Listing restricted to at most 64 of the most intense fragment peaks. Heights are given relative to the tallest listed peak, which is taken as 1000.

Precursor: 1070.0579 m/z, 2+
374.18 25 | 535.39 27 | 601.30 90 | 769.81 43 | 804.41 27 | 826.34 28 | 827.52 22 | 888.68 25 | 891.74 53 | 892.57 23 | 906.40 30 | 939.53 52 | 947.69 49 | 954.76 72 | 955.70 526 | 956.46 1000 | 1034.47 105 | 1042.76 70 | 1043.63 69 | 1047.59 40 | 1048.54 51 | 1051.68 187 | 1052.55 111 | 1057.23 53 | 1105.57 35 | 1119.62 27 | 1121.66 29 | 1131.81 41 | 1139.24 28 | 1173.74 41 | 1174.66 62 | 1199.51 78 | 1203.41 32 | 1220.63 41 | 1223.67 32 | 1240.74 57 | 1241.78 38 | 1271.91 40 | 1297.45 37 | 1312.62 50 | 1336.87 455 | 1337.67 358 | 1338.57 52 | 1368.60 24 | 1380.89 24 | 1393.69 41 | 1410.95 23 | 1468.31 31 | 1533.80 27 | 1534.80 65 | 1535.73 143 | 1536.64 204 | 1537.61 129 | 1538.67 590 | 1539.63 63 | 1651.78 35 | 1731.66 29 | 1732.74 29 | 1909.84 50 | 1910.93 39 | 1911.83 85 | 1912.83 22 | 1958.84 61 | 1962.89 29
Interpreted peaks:
ion	m/z
y4	535.39
y7 +C(+57.02)ML	939.53
y9 +ME	1199.51
y10 +L	1312.62
y12 +PE	1538.67
y12++	769.81
y13 +L	1651.78
y13++	826.34
y15 +PY	1911.83
y15++	956.46
b5	601.30
b16	1958.84
y8-NH3	1051.68
y8-NH3 13C	1052.55
y12 13C	1539.63
y15 13C	1912.83
Interpretation: VQPYLPELMEC(+57.02)MLQLLR(+6.02)
Reliability: 99%
Close rivals: none found
Formula: C89[13C]6H157N23O26S3
Calculated mass: 2138.1034 Da
Backbone bonds with an ion: 8 of 16
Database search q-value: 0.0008
Protein match: Importin-4 (IPO4, Q8TEX9)
Protein positions: 473-489
Species: Homo sapiens
Measured neutral mass: 2138.101 Da
Order taken from the database: V1-Q2, P3-Y4, P6-E7, M9-E10, C11-L13, Q14-L16

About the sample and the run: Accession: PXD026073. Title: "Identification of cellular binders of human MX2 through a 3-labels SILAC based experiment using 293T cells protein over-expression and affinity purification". Sample source (organism): Homo sapiens. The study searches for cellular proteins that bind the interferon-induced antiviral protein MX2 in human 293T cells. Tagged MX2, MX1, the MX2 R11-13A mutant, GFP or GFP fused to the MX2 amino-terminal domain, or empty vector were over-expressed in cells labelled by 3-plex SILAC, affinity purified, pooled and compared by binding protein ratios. Sample conditions: strain: 293T; material: cell lysate; extract: streptavidin affinity purification. The enzyme used for digestion was trypsin. Measured on LTQ Orbitrap Velos. Low-resolution MS/MS; allow 0.5 m/z on fragment masses.